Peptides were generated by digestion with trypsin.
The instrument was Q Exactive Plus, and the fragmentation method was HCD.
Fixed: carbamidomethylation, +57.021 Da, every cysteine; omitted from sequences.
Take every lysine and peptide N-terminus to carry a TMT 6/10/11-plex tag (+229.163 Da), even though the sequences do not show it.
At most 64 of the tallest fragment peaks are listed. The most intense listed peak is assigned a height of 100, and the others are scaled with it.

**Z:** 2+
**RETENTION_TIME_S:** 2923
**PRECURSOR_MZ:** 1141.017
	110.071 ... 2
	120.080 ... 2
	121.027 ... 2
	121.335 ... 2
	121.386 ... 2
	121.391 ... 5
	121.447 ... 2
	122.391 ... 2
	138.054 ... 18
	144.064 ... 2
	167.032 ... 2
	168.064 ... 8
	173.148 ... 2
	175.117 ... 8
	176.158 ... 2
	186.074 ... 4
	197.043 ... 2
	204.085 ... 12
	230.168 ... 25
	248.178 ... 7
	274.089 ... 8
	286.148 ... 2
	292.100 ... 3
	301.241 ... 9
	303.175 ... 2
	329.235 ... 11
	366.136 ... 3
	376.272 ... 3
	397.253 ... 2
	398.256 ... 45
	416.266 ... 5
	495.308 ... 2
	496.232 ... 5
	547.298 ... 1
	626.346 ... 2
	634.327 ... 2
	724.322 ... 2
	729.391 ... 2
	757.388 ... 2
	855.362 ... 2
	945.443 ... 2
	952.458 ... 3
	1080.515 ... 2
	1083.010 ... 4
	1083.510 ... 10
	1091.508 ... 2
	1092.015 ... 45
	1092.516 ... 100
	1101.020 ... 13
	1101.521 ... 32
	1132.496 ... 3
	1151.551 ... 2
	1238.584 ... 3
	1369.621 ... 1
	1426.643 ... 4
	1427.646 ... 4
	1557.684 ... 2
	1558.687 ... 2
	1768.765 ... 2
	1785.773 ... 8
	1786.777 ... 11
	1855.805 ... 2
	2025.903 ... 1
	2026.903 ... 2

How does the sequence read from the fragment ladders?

At charge 2+, a precursor m/z of 1141.017 gives a neutral mass of 2280.019 Da.

The y-ion series, read from the C-terminus, with a start of 19.018 (water plus a proton):
y1 175.117: +156.099 = R
y2 303.175: +128.058 = Q
y4 547.298: +244.123 = possibly F + P, or L/I + M
y5 634.327: +87.029 = S
y? 952.458: +318.131 = a gap, left open
y? 1080.515: +128.057 = Q
y? 1151.551: +71.036 = A
y? 1238.584: +87.033 = S
y? 1369.621: +131.037 = M
y? 1426.643: +57.022 = G
y? 1557.684: +131.041 = M
y? 1785.773: +228.089 = possibly M + P, or N + N
What is left from the last y ion to MH+: 495.25 = possibly E + H, after taking off the terminal +229.16

b-ion ladder, read starting at the N-terminus, from a single proton (1.007):
b1 329.235: +328.228 = V with the terminal +229.16
b2 496.232: +166.997 = S(+79.97)
b4 724.322: +228.090 = possibly M + P, or N + N
b5 855.362: +131.040 = M

These steps get as far as VS[+79.9663][228.090]MGMSAQ[318.131]S[244.123]QR, leaving the gaps open.

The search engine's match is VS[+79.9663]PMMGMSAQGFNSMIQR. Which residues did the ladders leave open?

The gap of 228.090 is PM, calculated 228.093.
The gap of 318.131 is GFN, calculated 318.133.
The gap of 244.123 is MI, calculated 244.125.
Calculated mass 2280.013 Da; observed 2280.019 Da.

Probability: 99%
Ion assignments:
y1 175.117
y2 303.175
y4 547.298
y5 634.327
y8 952.458
y9 1080.515
y10 1151.551
y11 1238.584
y12 1369.621
y13 1426.643
y14 1557.684
y16 1785.773
b1 329.235
b2 496.232
b4 724.322
b5 855.362
y2-NH3 286.148
b2-H3PO4 398.256
b3-H3PO4 495.308
b4-H3PO4 626.346
b5-H3PO4 757.388
b7-H3PO4 945.443
a1 301.241
parent-H3PO4^2+ 1092.015
parent-NH3^2+ 1132.496
imm. F 120.080
cleaved tag 230.168
parent-H3PO4^2+ isotope 1092.516
y13 isotope 1427.646
y14 isotope 1558.687
y16 isotope 1786.777